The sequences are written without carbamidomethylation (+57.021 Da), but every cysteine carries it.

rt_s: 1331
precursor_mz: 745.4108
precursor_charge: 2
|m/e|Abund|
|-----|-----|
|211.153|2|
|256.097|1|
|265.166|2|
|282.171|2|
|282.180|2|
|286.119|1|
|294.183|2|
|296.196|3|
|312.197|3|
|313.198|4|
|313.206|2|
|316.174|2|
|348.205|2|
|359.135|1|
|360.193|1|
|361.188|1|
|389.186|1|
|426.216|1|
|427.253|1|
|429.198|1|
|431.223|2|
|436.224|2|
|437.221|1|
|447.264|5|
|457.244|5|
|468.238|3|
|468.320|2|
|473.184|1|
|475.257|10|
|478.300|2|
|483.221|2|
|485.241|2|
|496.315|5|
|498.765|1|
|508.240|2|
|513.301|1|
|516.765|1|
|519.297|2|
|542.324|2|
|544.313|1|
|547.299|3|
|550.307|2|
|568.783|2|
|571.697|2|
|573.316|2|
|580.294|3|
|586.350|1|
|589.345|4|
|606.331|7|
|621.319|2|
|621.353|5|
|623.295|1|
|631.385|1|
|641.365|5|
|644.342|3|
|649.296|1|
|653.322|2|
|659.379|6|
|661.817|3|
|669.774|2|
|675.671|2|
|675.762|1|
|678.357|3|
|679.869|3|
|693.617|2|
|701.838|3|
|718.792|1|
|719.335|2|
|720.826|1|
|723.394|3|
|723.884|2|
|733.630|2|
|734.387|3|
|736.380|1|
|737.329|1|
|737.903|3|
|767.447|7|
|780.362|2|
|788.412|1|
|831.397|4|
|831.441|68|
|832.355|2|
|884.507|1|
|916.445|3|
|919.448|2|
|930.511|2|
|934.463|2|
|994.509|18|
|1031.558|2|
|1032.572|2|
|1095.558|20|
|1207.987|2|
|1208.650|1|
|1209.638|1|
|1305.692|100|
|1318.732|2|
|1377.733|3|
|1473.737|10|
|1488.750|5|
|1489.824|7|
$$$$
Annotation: 436.224 y4 | 606.331 y6 | 734.387 y7 | 831.441 y8 | 994.509 y9 | 1095.558 y10 | 1208.650 y11 | 1305.692 y12 | 282.180 b3 | 496.315 b5 | 659.379 b6 | 767.447 y8-CH4SO | 930.511 y9-CH4SO | 1031.558 y10-CH4SO | 644.342 y12-H2O++ | 679.869 y13-H2O++ | 478.300 b5-H2O | 641.365 b6-H2O | 468.320 a5 | 631.385 a6 | 1489.824 parent | 389.186 YPQ internal | 475.257 PITY internal
Best candidate: LAPITYPQGLAM(ox)AK, high
Modifications: oxidation on M12 | Elemental formula: C68H112N16O19S | Theoretical neutral mass: 1488.8010 Da | Intensity explained: 62% | Bonds covered: 8 of 13 | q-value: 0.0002 | Observed mass: 1488.807 Da | Order not fixed by the main ion series: L1-A2, G9-L10, A11-K14

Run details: The protease here was trypsin. Measured on timsTOF Pro.